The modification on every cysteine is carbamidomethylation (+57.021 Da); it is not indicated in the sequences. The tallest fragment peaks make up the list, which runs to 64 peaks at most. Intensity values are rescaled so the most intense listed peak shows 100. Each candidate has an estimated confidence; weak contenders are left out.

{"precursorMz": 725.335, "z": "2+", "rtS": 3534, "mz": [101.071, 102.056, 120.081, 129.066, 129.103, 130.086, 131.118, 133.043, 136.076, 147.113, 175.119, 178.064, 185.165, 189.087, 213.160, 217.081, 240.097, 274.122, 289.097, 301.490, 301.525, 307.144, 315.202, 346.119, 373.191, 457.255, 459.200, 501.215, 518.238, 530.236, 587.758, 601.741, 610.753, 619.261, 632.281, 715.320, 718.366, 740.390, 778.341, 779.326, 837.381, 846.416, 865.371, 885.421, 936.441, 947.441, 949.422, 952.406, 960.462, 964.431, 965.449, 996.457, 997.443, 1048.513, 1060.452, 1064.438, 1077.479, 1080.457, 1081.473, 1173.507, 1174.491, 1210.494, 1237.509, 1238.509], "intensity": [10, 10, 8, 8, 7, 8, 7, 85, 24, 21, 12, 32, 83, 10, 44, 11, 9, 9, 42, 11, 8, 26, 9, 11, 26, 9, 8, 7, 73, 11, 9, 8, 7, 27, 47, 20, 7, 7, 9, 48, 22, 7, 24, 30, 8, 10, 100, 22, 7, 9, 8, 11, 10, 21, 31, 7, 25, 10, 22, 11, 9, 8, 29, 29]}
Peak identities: 147.113 is y1; 307.144 is y2; 518.238 is y4; 632.281 is y5; 779.326 is y6; 949.422 is y8; 1077.479 is y9; 1237.509 is y10; 619.261 is y10++; 213.160 is b2; 373.191 is b3; 129.103 is y1-H2O; 130.086 is y1-NH3; 501.215 is y4-NH3; 715.320 is y6-CH4SO; 885.421 is y8-CH4SO; 1060.452 is y9-NH3; 1173.507 is y10-CH4SO; 610.753 is y10-NH3++; 185.165 is a2; 274.122 is int LC; 289.097 is int CQ; 346.119 is int CQG; 459.200 is int LCQG; 101.071 is imm. Q; 133.043 is imm. C(cam); 1238.509 is y10 13C
Ranking:
- VLCQGLM(ox)NPNCK - 0.99
Elemental formula: C58H100N18O19S3; Share of listed intensity explained: 67%; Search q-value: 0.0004; Residues the ladder does not order: V1-L2, G5-L6, P9-N10

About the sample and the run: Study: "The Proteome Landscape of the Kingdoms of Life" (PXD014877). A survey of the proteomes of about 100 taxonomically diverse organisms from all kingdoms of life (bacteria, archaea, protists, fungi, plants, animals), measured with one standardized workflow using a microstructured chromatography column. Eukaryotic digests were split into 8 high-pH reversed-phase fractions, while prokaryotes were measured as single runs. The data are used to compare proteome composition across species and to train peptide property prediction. Experimental condition: organism: Gallus gallus; fraction: high-pH fraction 7. Protein cleavage by trypsin. Mass spectrometer: Q Exactive. Fragmentation method: HCD.